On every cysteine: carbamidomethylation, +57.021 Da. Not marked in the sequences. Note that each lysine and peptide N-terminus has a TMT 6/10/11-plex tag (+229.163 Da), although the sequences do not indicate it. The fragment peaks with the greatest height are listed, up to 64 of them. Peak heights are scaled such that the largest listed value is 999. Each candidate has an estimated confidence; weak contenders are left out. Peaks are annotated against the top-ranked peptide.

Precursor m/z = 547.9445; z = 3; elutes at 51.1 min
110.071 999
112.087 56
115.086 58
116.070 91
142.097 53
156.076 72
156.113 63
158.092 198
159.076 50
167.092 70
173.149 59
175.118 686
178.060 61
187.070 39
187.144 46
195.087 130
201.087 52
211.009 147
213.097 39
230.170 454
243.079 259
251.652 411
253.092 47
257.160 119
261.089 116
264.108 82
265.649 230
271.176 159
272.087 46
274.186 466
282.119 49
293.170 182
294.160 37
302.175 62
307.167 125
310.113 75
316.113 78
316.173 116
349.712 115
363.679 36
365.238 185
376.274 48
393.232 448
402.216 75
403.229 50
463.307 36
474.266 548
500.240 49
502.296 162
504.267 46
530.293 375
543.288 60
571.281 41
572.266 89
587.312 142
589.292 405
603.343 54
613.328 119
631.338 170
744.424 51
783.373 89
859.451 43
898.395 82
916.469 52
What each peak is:
m/z 175.118: y1 +R
m/z 274.186: y2 +V
m/z 403.229: y3 +E
m/z 474.266: y4 +A
m/z 589.292: y5 +N[+0.9840]
m/z 363.679: y6++ +H
m/z 783.373: y7 +G
m/z 898.395: y8 +N[+0.9840]
m/z 393.232: b1 +Y
m/z 530.293: b2 +H
m/z 265.649: b2++
m/z 631.338: b3 +T
m/z 316.173: b3++
m/z 744.424: b4 +I
m/z 859.451: b5 +N[+0.9840]
m/z 916.469: b6 +G
m/z 158.092: y1-NH3
m/z 257.160: y2-NH3
m/z 571.281: y5-H2O
m/z 572.266: y5-NH3
m/z 613.328: b3-H2O
m/z 307.167: b3-H2O++
m/z 365.238: a1
m/z 502.296: a2
m/z 603.343: a3
m/z 159.076: internal N[+0.9840]A-CO
m/z 167.092: internal GH-CO
m/z 187.070: internal N[+0.9840]A
m/z 195.087: internal GH
m/z 201.087: internal AE
m/z 253.092: internal HN[+0.9840]
m/z 310.113: internal N[+0.9840]GH
m/z 316.113: internal N[+0.9840]AE
m/z 110.071: immonium H
m/z 112.087: immonium R-NH3
m/z 230.170: whole tag
Candidate: YHTIN[+0.9840]GHN[+0.9840]AEVR
Estimated probability: 99%
Could also be: none in contention
Molecular formula: C68[13C]4H109N20[15N]O23 | Monoisotopic mass: 1640.8110 Da | Precursor mass error: +0.4 ppm | Explained intensity: 72% | Cleavages seen: 11 of 11 | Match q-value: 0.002 | Taxon: Homo sapiens | Neutral mass: 1640.812 Da

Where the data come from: The biological source of the sample is Homo sapiens. Sample details: strain: HuCCT1; material: biliary tract cancer cells; extract: whole proteome. Cleavage enzyme: trypsin. Instrument for these spectra: Q Exactive.